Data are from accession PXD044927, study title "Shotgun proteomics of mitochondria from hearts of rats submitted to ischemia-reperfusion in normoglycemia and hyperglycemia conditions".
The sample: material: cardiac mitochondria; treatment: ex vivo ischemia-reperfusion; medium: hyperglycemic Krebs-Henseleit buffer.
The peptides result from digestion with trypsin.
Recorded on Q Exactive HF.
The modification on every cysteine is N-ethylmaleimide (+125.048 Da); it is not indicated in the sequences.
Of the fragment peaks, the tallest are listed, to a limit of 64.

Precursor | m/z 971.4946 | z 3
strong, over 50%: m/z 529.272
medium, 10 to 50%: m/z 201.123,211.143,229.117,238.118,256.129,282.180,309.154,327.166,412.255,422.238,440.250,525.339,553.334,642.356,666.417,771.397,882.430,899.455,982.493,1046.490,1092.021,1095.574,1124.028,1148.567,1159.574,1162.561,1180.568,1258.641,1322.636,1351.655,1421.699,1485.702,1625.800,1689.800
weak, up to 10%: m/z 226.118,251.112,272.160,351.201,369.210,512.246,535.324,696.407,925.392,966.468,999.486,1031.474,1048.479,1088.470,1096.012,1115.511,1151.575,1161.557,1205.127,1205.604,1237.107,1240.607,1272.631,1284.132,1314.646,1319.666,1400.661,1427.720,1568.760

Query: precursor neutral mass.
That works out to 2911.462 Da: (m/z − 1.00728) × 3.

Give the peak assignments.
529.272 (y4) | 642.356 (y5) | 771.397 (y6) | 899.455 (y7) | 1046.490 (y8) | 1159.574 (y9) | 1322.636 (y10) | 1485.702 (y11) | 1689.800 (y13) | 966.468 (y15²⁺) | 1124.028 (y18²⁺) | 1180.568 (y19²⁺) | 1237.107 (y20²⁺) | 1272.631 (y21²⁺) | 1351.655 (y23²⁺) | 211.143 (b2) | 282.180 (b3) | 369.210 (b4) | 440.250 (b5) | 553.334 (b6) | 666.417 (b7) | 1095.574 (b11) | 512.246 (y4-NH3) | 882.430 (y7-NH3) | 982.493 (y8-CH4SO) | 1258.641 (y10-CH4SO) | 1421.699 (y11-CH4SO) | 1625.800 (y13-CH4SO) | 1092.021 (y18-CH4SO²⁺) | 1115.511 (y18-NH3²⁺) | 1148.567 (y19-CH4SO²⁺) | 1319.666 (y23-CH4SO²⁺) | 351.201 (b4-H2O) | 422.238 (b5-H2O) | 535.324 (b6-H2O) | 412.255 (a5) | 525.339 (a6) | 226.118 (PQ internal) | 238.118 (PAS-H2O internal) | 256.129 (PAS internal) | 272.160 (SAL internal) | 327.166 (PASA internal)

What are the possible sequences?
LPASALLGEENKGFYYLM[+15.9949]QELPQER
Confidence in the match: 90%

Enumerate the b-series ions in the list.
b2, b3, b4, b5, b6, b7 and b11.